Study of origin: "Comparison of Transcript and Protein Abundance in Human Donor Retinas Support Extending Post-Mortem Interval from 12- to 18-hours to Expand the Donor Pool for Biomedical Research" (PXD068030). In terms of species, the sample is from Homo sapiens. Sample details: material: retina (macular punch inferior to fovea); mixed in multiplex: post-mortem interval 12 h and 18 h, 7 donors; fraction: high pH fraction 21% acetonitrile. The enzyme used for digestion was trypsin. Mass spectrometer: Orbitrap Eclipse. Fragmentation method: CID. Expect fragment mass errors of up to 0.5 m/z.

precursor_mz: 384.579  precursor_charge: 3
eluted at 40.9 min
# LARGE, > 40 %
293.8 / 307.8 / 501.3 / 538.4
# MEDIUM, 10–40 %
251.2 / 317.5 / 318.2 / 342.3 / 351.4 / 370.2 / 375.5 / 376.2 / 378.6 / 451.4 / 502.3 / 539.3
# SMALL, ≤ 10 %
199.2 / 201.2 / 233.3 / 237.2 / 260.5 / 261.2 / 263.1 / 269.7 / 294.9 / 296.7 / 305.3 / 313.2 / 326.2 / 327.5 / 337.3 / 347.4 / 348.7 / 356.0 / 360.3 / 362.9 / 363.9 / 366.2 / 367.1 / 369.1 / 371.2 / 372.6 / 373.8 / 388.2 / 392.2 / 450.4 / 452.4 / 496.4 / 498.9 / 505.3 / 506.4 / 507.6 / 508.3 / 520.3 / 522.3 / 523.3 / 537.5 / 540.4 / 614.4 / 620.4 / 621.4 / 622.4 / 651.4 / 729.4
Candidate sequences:
- HIHLLSK[TMTpro] (confident)
Modifications: a TMTpro tag on K7
Chemical formula: C47[13C]7H91N13[15N]2O12
Theoretical neutral mass: 1150.7147 Da
Intensity explained: 65%
Bonds covered: 4 of 6
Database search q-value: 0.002
Neutral mass: 1150.715 Da
Assigned peaks: 451.4 -> y1 | 538.4 -> y2 | 269.7 -> y2²⁺ | 651.4 -> y3 | 326.2 -> y3²⁺ | 388.2 -> b3 | 501.3 -> b4 | 614.4 -> b5 | 307.8 -> b5²⁺ | 351.4 -> b6²⁺ | 373.8 -> y4-H2O²⁺ | 370.2 -> b3-H2O | 342.3 -> b6-H2O²⁺ | 360.3 -> a3 | 251.2 -> b2 or b4²⁺ | 378.6 -> prec-H2O³⁺ | 371.2 -> b3-H2O iso1 | 452.4 -> y1 iso1 | 502.3 -> b4 iso1 | 539.3 -> y2 iso1